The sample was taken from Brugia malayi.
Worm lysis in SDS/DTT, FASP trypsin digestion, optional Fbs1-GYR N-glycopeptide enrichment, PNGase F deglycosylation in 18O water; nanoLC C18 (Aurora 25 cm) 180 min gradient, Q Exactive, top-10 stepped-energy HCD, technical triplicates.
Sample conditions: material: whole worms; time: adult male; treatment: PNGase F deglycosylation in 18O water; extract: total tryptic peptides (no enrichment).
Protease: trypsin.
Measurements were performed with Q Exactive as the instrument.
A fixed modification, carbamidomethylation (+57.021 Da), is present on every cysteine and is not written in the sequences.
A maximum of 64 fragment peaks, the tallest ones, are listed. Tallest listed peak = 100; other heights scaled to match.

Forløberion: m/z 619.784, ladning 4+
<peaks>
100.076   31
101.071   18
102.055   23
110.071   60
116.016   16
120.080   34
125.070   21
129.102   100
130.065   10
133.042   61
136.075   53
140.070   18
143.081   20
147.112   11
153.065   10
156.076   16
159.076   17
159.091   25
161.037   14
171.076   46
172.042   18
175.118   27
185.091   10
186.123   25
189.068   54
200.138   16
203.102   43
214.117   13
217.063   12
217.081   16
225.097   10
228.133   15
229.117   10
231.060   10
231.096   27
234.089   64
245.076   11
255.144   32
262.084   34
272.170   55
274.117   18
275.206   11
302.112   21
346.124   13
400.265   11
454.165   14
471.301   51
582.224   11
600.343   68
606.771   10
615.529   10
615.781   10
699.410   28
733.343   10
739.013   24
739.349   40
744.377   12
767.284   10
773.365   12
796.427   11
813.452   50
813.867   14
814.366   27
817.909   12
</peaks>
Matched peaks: 175.118 y_1, 272.170 y_2, 400.265 y_3, 471.301 y_4, 600.343 y_5, 699.410 y_6, 813.452 y_7, 739.013 y_21^3+, 262.084 b_2, 255.144 y_2-NH3, 796.427 y_7-NH3, 133.042 a_1, 234.089 a_2, 615.529 p-NH3^4+, 101.071 immonium Q, 102.055 immonium E, 110.071 immonium H, 120.080 immonium F, 615.781 p-NH3^4+ M+1, 739.349 y_21^3+ M+1
Suggested sequence: CTGSGDHQFATDDGTLNVEAKPR
ID confidence: 0.90
Alternative assignments: -
Molecular formula: C101H158N32O39S
Cleavages seen: 8 of 22
Measured neutral mass: 2475.107 Da